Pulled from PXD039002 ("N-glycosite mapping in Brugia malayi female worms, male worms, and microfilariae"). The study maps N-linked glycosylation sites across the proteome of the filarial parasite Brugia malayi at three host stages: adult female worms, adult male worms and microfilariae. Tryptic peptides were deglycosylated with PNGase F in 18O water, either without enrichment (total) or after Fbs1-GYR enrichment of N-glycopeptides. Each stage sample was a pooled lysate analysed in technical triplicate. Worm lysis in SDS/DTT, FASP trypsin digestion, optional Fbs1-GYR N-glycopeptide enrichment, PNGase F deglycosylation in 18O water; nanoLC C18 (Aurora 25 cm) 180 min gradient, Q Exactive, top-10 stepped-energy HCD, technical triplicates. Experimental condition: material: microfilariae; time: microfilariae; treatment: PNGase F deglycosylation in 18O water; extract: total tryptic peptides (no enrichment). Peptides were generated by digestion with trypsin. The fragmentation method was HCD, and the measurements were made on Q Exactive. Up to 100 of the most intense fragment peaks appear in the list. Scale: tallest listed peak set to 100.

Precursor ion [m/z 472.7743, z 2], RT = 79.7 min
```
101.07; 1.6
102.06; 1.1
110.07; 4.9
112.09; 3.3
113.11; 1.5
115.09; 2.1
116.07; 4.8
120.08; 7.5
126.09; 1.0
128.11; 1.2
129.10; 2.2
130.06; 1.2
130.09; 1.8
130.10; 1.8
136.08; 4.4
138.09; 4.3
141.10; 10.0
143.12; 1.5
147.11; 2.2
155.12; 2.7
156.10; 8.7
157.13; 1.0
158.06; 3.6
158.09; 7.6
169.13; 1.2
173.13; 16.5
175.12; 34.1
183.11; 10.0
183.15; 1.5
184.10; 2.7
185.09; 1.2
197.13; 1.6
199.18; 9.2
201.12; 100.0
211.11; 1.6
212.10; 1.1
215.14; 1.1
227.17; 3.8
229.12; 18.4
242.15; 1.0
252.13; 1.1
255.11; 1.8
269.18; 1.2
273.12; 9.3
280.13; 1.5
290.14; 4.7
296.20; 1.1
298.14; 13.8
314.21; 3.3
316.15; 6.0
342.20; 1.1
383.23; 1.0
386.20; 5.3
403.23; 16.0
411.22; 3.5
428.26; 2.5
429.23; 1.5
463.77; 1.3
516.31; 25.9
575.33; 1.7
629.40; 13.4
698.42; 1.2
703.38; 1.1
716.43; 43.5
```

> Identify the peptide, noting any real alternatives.
DLSLILDR
Posterior probability: 0.99

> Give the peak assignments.
a_2 (201.12) | y_6 (716.43) | y_1 (175.12) | y_4 (516.31) | b_2 (229.12) | y_3 (403.23) | b_3-H2O (298.14) | y_5 (629.40) | y_2-NH3 (273.12) | int(LI-CO) (199.18) | y_1-NH3 (158.09) | b_3 (316.15) | y_3-NH3 (386.20) | y_2 (290.14) | int(LI) (227.17) | b_4-H2O (411.22) | immonium R-NH3 (112.09) | int(LSL) (314.21) | b_2-H2O (211.11) | b_4 (429.23) | precursor-H2O++ (463.77) | y_6-H2O (698.42) | int(ILD) (342.20) | int(LSL-H2O) (296.20)

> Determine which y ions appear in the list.
y1, y2, y3, y4, y5 and y6.

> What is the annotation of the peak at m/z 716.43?
m/z 716.43 is y_6: the last 6 residues (SLILDR), charge 1+.

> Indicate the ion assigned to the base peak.
At m/z 201.12: a_2, corresponding to the first 2 residues (DL), charge 1+, minus CO.